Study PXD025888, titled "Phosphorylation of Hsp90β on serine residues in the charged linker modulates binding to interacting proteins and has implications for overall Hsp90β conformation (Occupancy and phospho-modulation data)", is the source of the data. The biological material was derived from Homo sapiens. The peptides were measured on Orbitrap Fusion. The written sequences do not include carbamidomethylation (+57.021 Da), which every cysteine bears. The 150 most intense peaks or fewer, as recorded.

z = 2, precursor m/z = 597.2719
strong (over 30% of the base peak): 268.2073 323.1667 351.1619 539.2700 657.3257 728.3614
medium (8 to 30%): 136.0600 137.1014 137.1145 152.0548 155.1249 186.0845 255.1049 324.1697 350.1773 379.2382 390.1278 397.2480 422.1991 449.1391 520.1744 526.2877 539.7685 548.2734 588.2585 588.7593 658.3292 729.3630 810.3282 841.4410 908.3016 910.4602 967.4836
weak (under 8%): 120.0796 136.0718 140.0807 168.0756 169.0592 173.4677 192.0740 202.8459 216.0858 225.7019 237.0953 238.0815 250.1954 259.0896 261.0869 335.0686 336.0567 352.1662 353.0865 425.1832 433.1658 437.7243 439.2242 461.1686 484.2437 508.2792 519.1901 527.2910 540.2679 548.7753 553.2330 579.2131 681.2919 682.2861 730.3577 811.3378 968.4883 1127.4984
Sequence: QGS[+79.9663]LAMEELK[+8.0142]
Posterior probability: 99%
Modified residues: phosphorylation on S3 and a heavy SILAC label on K10
Molecular formula: C40[13C]6H81N10[15N]2O20PS
Calculated monoisotopic mass: 1192.5290 Da
Intensity explained: 57%
Backbone bonds with an ion: 8 of 9
Source protein: Leukosialin (SPN, P16150)
Position in protein: 353-362
Measured neutral mass: 1192.529 Da
Residues the ladder does not order: Q1-G2
Marked peaks:
y6	728.3614
y5	657.3257
y2	268.2073
y1	155.1249
y4	526.2877
y6 iso1	729.3630
parent-H2O++	588.2585
y1-H2O	137.1145
y3-H2O	379.2382
y8-H3PO4	910.4602
y5 iso1	658.3292
internal MEE	390.1278
y9-H3PO4	967.4836
parent-H3PO4++	548.2734
y7	841.4410
parent-H2O++ iso1	588.7593
y3	397.2480
b5-NH3	520.1744
b3-H3PO4	255.1049
b8-H2O	908.3016
b2	186.0845
b4-NH3	449.1391
y4-H2O	508.2792
b3-NH3	336.0567
b2-NH3	169.0592
b3-H2O	335.0686
parent-H3PO4++ iso1	548.7753
internal AMEE	461.1686
internal ME	261.0869
internal EE	259.0896
b5-H2O	519.1901
y4 iso1	527.2910
y9-H3PO4 iso1	968.4883
b2-H2O	168.0756
b5-H3PO4	439.2242
y2-H2O	250.1954
y6 iso2	730.3577
y9-H3PO4++	484.2437